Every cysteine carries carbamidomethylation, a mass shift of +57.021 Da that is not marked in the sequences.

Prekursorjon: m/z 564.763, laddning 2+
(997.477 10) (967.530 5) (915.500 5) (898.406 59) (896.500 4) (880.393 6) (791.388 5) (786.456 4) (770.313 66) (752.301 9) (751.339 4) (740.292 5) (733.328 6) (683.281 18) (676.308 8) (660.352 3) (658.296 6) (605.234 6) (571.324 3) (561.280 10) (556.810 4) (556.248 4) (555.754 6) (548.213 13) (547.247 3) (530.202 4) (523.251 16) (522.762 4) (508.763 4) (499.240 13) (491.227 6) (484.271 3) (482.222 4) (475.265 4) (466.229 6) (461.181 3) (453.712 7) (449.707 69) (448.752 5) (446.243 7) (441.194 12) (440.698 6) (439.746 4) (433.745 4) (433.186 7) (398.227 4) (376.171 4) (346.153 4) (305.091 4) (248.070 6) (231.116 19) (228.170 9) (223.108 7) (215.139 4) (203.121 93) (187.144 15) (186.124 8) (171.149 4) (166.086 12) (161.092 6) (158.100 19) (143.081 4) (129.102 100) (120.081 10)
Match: MVKSCGKDGF
Confidence: high, 99%
Also possible: none found
Mods: only the fixed ones
Molecular formula: C47H77N13O15S2
Intensity explained: 64%
Protein's organism: Homo sapiens
Interpreted peaks: 120.081: immonium F | 166.086: y1 | 186.124: internal-GK | 203.121: a2 | 223.108: y2 | 228.170: internal-VK | 231.116: b2 | 248.070: internal-SC | 305.091: internal-SCG | 346.153: internal-CGK | 433.186: internal-KSCG | 440.698: y8-H2O++ | 441.194: y8-NH3++ | 446.243: b4 | 449.707: y8++ | 453.712: b8++ | 461.181: internal-CGKD | 466.229: y4 | 482.222: b9++ | 499.240: y9++ | 523.251: y5 | 555.754: precursor-H2O++ | 556.248: precursor-NH3++ | 683.281: y6 | 752.301: y7-H2O | 770.313: y7 | 791.388: b7 | 880.393: y8-H2O | 898.406: y8 | 997.477: y9

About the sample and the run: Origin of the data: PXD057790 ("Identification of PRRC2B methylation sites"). Derived from Homo sapiens. Sample conditions: strain: HEK 293T; extract: chymotrypsin digest. The protease here was chymotrypsin. Fragmentation: HCD; instrument: Q Exactive.